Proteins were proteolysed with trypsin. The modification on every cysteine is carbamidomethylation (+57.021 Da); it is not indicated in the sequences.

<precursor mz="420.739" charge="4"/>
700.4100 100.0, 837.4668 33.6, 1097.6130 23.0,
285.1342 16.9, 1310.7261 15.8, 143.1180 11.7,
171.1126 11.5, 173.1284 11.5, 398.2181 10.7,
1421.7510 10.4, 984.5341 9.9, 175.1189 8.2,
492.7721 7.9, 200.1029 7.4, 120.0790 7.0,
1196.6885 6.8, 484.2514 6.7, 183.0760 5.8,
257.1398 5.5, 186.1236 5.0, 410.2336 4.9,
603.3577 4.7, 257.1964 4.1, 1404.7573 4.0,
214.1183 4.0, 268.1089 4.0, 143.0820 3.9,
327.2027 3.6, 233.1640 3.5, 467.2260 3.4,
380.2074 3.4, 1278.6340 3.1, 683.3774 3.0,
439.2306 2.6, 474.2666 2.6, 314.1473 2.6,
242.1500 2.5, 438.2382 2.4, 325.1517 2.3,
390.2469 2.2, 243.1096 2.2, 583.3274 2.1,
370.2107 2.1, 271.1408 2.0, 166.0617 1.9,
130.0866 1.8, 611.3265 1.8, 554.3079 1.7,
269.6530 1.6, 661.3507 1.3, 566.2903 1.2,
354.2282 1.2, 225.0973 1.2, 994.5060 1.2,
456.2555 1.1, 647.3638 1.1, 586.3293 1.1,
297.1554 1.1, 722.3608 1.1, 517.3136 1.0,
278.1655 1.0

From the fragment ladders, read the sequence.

For precursor m/z 420.739 and charge 4+: neutral mass 1678.927 Da.

From the C-terminus, the y series, with water plus one proton (19.018) as its origin:
y1 175.1189: +156.1011 = R
y3 390.2469: +215.1280 = maybe K + S; order not shown
y5 603.3577: +213.1108 = maybe G + R, or N + V; order not shown
y6 700.4100: +97.0523 = P
y7 837.4668: +137.0568 = H
y8 984.5341: +147.0673 = F
y9 1097.6130: +113.0789 = L/I
y10 1196.6885: +99.0755 = V
y11 1310.7261: +114.0376 = N
MH+ exceeds the last y ion by 369.21, corresponding to a gap that this step does not resolve

Starting from a proton (1.007), the b series reads from the N-terminus:
b2 171.1126: +170.1053 = maybe A + V, or G + L/I; order not shown
b3 242.1500: +71.0374 = A
b4 370.2107: +128.0607 = Q
b5 484.2514: +114.0407 = N

That gives {170.1053}AQNVLFHP{213.1108}{215.1280}R; these steps do not settle the rest. L is written for L/I.

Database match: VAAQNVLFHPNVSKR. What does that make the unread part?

170.1053 Da is VA, whose residues add up to 170.106.
213.1108 Da is NV, whose residues add up to 213.111.
215.1280 Da is SK, whose residues add up to 215.127.
The whole peptide comes to 1678.927 Da, against 1678.927 measured.

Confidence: 99%
Labelled peaks: 175.1189 -> y1, 390.2469 -> y3, 603.3577 -> y5, 700.4100 -> y6, 837.4668 -> y7, 984.5341 -> y8, 492.7721 -> y8^2+, 1097.6130 -> y9, 1196.6885 -> y10, 1310.7261 -> y11, 171.1126 -> b2, 242.1500 -> b3, 370.2107 -> b4, 484.2514 -> b5, 586.3293 -> y5-NH3, 683.3774 -> y6-NH3, 410.2336 -> y7-H2O^2+, 467.2260 -> b5-NH3, 566.2903 -> b6-NH3, 143.1180 -> a2, 456.2555 -> a5, 143.0820 -> int(AA), 186.1236 -> int(NV-CO), 200.1029 -> int(AQ), 214.1183 -> int(NV), 243.1096 -> int(QN), 257.1398 -> int(FH-CO), 271.1408 -> int(AAQ), 285.1342 -> int(FH), 314.1473 -> int(AQN), 327.2027 -> int(NVL), 398.2181 -> int(LFH), 120.0790 -> immonium F